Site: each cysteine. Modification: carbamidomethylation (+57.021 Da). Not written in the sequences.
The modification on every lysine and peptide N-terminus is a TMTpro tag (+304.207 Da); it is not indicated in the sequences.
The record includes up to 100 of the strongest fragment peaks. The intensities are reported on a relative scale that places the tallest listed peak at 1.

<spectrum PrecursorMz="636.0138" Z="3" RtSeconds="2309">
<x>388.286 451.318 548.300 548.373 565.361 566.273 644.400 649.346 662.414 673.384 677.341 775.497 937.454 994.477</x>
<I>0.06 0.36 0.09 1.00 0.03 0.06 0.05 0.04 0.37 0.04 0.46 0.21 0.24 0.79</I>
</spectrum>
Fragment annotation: 451.318 [y1]; 548.373 [y2]; 662.414 [y3]; 775.497 [y4]; 548.300 [b2]; 677.341 [b3]; 937.454 [b5]; 994.477 [b6]; 566.273 [b7²⁺]; 644.400 [y3-H2O]; 649.346 [a3]
Proposed peptide: NEEPYGHLNPK - 0.99
Chemical formula: C73[13C]14H134N18[15N]4O25 | Mass error: -2.4 ppm | Intensity explained: 96% | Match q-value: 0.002 | Source protein: Phosphatidylinositol 4-kinase type 2-alpha (PI4K2A, Q9BTU6)

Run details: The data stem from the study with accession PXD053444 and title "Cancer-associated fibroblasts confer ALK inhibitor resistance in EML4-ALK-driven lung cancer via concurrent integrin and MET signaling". The sample analysed here came from Homo sapiens. Recorded for this sample: run type: fraction series; extract: whole proteome (no phospho-enrichment); tmt channels: vehicle (DMSO) or ALK inhibitor (AL1), monoculture or coculture with fibroblasts, 4 replicates each; fraction: 10. Digest: trypsin. The instrument was Q Exactive.